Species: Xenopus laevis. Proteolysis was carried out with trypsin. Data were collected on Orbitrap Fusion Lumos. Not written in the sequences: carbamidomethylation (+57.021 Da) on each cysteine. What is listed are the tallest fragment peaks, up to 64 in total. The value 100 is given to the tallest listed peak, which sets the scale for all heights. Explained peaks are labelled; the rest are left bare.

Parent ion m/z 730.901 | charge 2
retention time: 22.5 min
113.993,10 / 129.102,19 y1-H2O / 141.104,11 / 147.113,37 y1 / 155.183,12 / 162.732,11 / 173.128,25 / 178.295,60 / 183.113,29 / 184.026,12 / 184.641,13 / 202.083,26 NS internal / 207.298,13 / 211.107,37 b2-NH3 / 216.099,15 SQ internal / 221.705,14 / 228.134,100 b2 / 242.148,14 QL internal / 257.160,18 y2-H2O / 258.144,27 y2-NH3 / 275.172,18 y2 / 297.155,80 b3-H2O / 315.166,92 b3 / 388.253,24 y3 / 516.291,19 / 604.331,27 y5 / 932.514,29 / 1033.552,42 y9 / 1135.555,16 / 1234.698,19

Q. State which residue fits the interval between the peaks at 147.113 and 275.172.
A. A gap of 128.059 fits glutamine (Q), residue mass 128.059.

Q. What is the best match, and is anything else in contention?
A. INSLTSQLSELQK
Match confidence: 99%
Lower-ranked matches: -

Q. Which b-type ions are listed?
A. b2 and b3.

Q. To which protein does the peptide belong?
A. Lamin B1 L homeolog (lmnb1.L, Q8AVZ3), residues 300 to 312; it is shared, with other genes numbering 1.

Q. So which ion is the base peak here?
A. m/z 228.134 is b2: the first 2 residues (IN), charge 1+.

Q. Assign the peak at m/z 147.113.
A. The identity of the m/z 147.113 peak is y1: the last residue (K), charge 1+.